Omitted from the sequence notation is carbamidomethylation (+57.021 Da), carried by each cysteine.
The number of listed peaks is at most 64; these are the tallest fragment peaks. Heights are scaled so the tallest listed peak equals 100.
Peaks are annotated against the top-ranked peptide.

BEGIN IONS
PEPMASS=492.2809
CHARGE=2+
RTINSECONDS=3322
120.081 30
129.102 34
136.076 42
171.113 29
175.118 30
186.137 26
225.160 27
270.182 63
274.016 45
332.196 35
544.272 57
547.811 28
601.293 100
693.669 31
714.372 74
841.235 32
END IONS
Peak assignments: 601.29 y7 | 714.37 y8 | 270.18 b3 | 544.27 y6 | 332.20 y4 | 129.10 y1-H2O | 171.11 b2
Match: IGVLGPN(+0.98)GAGK, probable
Modifications: deamidation on N7
Formula: C43H74N12O14
Mass error: +2.5 ppm
Intensity explained: 57%
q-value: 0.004
Taxon: Physcomitrium patens
Precursor neutral mass: 982.547 Da
Order not shown by the fragments: I1-G2, P6-N7, G8-K11

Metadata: The study's record names Physcomitrium patens and Arabidopsis thaliana. Proteins were subjected to digestion with trypsin. The measurements were made on Q Exactive.